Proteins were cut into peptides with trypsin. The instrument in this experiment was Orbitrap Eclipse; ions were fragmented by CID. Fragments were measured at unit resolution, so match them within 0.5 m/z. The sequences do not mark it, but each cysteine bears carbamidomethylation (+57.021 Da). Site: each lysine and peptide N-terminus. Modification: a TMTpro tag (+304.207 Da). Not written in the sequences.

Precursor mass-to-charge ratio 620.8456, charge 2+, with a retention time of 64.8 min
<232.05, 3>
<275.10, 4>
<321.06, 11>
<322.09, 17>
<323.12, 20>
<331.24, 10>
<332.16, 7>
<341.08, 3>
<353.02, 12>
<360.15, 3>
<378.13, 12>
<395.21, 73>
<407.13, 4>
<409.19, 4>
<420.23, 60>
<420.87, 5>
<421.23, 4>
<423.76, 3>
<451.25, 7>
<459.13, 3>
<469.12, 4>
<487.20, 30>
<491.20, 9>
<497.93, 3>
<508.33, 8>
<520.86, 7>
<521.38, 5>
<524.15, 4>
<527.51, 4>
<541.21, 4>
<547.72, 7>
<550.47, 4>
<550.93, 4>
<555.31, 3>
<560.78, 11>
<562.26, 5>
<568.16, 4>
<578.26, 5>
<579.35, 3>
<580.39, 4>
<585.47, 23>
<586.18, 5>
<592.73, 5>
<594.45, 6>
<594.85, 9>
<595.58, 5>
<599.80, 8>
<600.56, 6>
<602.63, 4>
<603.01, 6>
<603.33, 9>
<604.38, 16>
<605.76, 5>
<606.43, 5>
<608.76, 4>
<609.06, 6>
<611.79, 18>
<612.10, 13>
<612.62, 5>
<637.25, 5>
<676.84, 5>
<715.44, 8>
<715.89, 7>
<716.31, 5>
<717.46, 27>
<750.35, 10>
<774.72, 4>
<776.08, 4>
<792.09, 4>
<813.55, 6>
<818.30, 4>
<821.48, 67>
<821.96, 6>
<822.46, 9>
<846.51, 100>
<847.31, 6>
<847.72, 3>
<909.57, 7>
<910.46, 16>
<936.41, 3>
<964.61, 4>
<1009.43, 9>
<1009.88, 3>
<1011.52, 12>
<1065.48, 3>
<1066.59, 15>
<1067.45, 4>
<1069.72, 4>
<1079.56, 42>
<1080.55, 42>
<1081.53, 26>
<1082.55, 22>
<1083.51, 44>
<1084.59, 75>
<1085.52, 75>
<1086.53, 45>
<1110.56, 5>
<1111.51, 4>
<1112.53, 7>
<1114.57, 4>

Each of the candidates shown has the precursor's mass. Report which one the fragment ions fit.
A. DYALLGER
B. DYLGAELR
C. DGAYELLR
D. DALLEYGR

Option D, DALLEYGR. The counts of b and y ions that match are 3 for A, 3 for B, 3 for C and 13 for D.

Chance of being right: 0.99
Peak assignments: 378.13 (y3-NH3), 395.21 (y3), 420.23 (b1), 491.20 (b2), 604.38 (b3), 611.79 (precursor-H2O²⁺), 637.25 (y5), 717.46 (b4), 750.35 (y6), 821.48 (y7), 846.51 (b5), 847.31 (b5 13C), 1009.43 (b6), 1066.59 (b7), 1067.45 (b7 13C)